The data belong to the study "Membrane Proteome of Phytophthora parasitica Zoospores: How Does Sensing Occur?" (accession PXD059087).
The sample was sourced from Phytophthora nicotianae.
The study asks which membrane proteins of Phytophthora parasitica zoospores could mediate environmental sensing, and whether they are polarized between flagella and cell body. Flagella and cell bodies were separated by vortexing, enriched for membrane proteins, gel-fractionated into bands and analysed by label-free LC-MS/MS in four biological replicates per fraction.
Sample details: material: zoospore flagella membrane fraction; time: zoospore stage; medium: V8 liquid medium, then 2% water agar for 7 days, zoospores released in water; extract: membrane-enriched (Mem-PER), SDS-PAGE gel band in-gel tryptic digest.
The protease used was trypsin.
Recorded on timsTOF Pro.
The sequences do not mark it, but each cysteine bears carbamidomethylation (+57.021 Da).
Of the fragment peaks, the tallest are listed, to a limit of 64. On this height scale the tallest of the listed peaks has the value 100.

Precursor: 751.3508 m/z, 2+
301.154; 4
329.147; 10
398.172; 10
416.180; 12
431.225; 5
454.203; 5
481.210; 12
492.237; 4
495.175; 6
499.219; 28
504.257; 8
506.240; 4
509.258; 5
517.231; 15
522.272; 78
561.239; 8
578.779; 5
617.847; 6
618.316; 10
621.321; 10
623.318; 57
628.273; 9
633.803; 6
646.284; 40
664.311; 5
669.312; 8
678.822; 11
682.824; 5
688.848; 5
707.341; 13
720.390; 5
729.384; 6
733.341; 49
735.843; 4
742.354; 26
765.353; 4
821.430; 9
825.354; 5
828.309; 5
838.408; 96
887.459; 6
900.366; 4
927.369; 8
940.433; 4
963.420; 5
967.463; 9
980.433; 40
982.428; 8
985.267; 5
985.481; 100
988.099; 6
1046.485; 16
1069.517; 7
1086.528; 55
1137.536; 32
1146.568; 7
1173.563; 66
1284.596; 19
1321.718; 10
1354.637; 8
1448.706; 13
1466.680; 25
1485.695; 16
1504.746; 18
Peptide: (+42.01)-SAQSTFSQTPSYR
Probability correct: 99%
PTMs: acetylation on the N-terminus | Monoisotopic mass: 1500.6845 Da | Matched intensity: 62% | Cleavages seen: 6 of 12 | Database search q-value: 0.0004 | Neutral mass: 1500.687 Da
Identified fragments: 522.272 [y4], 623.318 [y5], 838.408 [y7], 985.481 [y8], 1086.528 [y9], 1173.563 [y10], 329.147 [b3], 416.180 [b4], 517.231 [b5], 980.433 [b9], 504.257 [y4-H2O], 967.463 [y8-H2O], 1284.596 [y11-NH3], 1354.637 [y12-H2O], 398.172 [b4-H2O], 499.219 [b5-H2O], 646.284 [b6-H2O], 963.420 [b9-NH3], 301.154 [a3], 742.354 [precursor-H2O++]